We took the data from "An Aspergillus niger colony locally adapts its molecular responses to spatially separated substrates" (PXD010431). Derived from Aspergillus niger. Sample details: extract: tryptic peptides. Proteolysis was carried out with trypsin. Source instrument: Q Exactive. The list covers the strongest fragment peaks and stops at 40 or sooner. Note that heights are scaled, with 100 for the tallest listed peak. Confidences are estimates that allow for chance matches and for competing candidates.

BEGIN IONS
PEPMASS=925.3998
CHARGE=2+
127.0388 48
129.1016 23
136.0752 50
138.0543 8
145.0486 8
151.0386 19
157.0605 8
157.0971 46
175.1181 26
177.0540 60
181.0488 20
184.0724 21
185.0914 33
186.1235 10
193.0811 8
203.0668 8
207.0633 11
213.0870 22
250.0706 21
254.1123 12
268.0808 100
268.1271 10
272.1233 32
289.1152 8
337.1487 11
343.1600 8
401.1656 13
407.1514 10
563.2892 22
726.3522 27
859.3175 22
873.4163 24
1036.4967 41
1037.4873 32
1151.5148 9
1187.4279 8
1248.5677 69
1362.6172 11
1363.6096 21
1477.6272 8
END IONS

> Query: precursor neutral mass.
Neutral mass = 2 × (m/z − 1.00728) = 1848.785 Da.

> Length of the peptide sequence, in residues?
Number of residues: 15.

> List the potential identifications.
  SPSTDNPDYFYTWTR (confidence 0.99)

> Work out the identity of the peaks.
175.12 y1+ | 563.29 y4+ | 726.35 y5+ | 873.42 y6+ | 1036.50 y7+ | 1151.51 y8+ | 1248.57 y9+ | 1362.62 y10+ | 1477.63 y11+ | 185.09 b2+ | 272.12 b3+ | 254.11 b3-H2O+ | 157.10 a2+ | 213.09 internal PD | 401.17 internal PSTD | 136.08 imm Y

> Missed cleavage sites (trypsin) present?
It has none.

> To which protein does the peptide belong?
Glucoamylase (GLAA, P69328), residues 64 to 78; the same sequence is also encoded elsewhere (other genes: 5).

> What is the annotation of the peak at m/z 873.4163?
m/z 873.4163, ion y6+, the last 6 residues (FYTWTR), charge 1+.